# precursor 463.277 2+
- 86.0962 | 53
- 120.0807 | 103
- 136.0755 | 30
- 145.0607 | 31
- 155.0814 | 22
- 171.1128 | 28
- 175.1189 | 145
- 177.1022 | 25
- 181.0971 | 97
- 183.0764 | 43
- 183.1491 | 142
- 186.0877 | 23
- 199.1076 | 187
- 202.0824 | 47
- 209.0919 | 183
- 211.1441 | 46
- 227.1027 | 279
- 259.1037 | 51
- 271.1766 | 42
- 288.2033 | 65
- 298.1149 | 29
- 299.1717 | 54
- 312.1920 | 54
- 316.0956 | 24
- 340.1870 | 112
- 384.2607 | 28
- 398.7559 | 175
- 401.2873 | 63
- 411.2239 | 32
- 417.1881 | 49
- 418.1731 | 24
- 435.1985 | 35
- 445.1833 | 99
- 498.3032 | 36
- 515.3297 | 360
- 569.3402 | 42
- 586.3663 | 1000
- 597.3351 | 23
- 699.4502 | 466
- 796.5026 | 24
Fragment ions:
* 175.1189 = y1
* 288.2033 = y2
* 586.3663 = y5
* 699.4502 = y6
* 796.5026 = y7
* 398.7559 = y7++
* 227.1027 = b2
* 340.1870 = b3
* 271.1766 = y2-NH3
* 569.3402 = y5-NH3
* 209.0919 = b2-H2O
* 199.1076 = a2
* 312.1920 = a3
* 171.1128 = int(LG)
* 183.1491 = int(PL-CO)
* 186.0877 = int(GQ)
* 211.1441 = int(PL)
* 299.1717 = int(LGQ)
* 86.0962 = immonium L/I
Putative peptide: EPLLGQLR (prob. 0.99)
PTMs: none; Formula: C41H72N12O12; Share of listed intensity explained: 71%; Bond coverage: 5 of 7; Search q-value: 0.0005

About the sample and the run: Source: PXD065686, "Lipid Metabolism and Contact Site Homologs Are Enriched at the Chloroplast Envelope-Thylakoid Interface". Sample origin: Lathyrus oleraceus. Sample conditions: material: chloroplast membrane fraction; extract: sucrose gradient membrane fraction, in-gel tryptic digest. The peptides result from digestion with trypsin. Instrument: Orbitrap Eclipse.